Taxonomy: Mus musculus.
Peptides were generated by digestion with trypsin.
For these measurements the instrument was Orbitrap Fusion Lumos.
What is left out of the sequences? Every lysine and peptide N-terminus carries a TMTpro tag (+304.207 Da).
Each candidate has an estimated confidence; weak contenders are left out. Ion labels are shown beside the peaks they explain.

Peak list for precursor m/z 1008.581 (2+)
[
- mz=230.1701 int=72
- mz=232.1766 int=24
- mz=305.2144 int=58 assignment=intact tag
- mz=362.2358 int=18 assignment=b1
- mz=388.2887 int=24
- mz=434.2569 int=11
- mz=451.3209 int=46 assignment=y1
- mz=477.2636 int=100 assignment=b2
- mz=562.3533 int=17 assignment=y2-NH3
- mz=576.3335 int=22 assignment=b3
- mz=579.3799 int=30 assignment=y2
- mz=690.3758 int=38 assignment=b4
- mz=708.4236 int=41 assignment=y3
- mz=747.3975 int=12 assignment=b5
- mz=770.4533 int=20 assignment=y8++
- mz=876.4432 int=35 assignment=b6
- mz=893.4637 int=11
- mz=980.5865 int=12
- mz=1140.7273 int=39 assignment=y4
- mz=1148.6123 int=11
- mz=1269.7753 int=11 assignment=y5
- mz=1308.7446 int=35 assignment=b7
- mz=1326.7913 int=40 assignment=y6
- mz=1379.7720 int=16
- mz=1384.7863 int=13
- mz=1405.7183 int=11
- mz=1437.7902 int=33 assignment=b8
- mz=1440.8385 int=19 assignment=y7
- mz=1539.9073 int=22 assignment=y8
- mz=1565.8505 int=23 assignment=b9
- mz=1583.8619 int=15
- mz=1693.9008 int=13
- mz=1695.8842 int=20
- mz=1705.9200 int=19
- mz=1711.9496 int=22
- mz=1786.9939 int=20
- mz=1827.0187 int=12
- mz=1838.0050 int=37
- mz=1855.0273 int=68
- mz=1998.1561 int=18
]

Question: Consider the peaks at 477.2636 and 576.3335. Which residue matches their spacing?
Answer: The interval measures 99.0699 and matches valine (V), residue mass 99.0684.

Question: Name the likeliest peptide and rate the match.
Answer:
  GDVNGEKEQK 99%